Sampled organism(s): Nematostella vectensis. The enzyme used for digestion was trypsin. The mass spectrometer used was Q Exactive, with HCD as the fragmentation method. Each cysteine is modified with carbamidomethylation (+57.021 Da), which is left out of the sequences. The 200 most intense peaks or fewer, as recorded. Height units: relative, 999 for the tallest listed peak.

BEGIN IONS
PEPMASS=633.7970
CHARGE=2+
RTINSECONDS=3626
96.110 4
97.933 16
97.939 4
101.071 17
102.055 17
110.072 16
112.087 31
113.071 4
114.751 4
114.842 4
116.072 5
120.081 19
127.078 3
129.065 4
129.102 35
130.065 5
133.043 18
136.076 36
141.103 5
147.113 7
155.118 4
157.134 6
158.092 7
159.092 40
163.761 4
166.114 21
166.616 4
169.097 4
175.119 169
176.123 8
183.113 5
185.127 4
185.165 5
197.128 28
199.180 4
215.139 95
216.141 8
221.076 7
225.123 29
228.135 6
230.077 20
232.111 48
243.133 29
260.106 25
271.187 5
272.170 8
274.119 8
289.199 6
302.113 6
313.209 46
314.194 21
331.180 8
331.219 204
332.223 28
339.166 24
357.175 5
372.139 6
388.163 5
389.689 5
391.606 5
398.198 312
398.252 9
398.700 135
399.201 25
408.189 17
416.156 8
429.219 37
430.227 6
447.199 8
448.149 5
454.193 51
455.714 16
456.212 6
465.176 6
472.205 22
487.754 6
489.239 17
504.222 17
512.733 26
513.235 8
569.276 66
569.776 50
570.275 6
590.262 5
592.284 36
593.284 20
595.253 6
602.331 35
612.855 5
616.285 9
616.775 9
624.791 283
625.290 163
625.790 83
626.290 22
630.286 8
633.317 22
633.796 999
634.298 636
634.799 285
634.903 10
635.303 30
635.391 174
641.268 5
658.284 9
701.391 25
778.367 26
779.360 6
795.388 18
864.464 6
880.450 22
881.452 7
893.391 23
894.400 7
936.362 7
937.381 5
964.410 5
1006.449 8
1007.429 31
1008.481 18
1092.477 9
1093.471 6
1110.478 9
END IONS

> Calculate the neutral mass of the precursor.
1265.579 Da, the result of (m/z minus 1.00728) times 2.

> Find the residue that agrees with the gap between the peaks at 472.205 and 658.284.
Measured gap 186.079 versus residue mass 186.079: a match to tryptophan (W).

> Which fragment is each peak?
ion	m/z
p 2+	633.796
p 2+ 13C	634.298
y5 2+	398.198
p 2+ 13C2	634.799
p-H2O 2+	624.791
y2	331.219
y1	175.119
p-H2O 2+ 13C	625.290
y5 2+ 13C	398.700
a2	215.139
p-H2O 2+ 13C2	625.790
y8 2+	569.276
b4-H2O	454.193
y8 2+ 13C	569.776
y2-H2O	313.209
imm. W	159.092
y3-NH3	429.219
y4-NH3	592.284
imm. Y	136.076
y7-NH3	1007.429
imm. R-NH3	112.087
p 2+ 13C3	635.303
b2	243.133
b2-H2O	225.123
y2 13C	332.223
y5-NH3	778.367
y7 2+	512.733
y5 2+ 13C2	399.201
b3-H2O	339.166
y6-NH3	893.391
b4	472.205
p-H2O 2+ 13C3	626.290
y2-NH3	314.194
y4-NH3 13C	593.284
internal-ND	230.077
y5	795.388
a1	102.055
y7-NH3 2+	504.222
y6 2+	455.714
b8	1092.477
b5	658.284
a2 13C	216.141
y7 2+ 13C	513.235
y1 13C	176.123
internal-NDW	416.156
internal-DW-CO	274.119
y7-H2O	1006.449
a5	630.286
y6-NH3 2+	447.199
y1-NH3	158.092
b7	936.362
y6-NH3 13C	894.400
b8 13C	1093.471
y8 2+ 13C2	570.275
internal-DW	302.113
internal-LN	228.135
y6 2+ 13C	456.212
internal-DWY	465.176
b3	357.175
y5-NH3 2+	389.689

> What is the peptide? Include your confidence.
ELNDWYDRR
Certainty: confident

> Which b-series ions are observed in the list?
b2, b3, b4, b5, b7 and b8.